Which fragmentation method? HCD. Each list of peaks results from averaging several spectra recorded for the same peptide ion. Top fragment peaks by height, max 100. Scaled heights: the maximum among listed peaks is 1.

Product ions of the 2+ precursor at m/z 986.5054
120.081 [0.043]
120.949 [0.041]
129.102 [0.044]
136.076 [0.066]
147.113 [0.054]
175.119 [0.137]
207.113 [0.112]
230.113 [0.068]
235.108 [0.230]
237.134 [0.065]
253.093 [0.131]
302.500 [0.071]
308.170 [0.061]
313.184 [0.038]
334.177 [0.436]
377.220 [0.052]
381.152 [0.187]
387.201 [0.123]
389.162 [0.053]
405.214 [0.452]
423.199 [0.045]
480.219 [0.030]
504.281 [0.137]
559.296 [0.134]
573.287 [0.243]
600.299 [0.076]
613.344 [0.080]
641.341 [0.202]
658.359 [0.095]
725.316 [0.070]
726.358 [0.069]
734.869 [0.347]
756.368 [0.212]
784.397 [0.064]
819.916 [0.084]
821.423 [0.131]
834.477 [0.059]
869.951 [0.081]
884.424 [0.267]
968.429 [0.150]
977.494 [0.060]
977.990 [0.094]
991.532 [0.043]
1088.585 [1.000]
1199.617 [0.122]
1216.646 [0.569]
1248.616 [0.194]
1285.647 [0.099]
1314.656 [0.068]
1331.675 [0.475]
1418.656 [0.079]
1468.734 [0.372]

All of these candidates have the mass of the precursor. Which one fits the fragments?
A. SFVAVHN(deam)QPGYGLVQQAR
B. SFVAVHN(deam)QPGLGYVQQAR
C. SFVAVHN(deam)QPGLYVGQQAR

It's C: SFVAVHN(deam)QPGLYVGQQAR.

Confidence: 99%
Peaks accounted for: imm F (120.081), imm Y (136.076), y1 (175.119), a2 (207.113), b2 (235.108), int VH (237.134), int HN(deam) (253.093), int AVH (308.170), b3 (334.177), a4 (377.220), int HN(deam)Q (381.152), b4-18 (387.201), b4 (405.214), int AVHN(deam) (423.199), int VHN(deam)Q (480.219), b5 (504.281), y5 (559.296), a6 (613.344), b6 (641.341), y6 (658.359), y13-17^2 (726.358), y13^2 (734.869), b7 (756.368), y14^2 (784.397), y15^2 (819.916), y7 (821.423), b8 (884.424), precursor-18^2 (977.494), precursor-17^2 (977.990), y9 (991.532), y10 (1088.585), y11-17 (1199.617), y11 (1216.646), b12 (1314.656), y12 (1331.675), y13 (1468.734)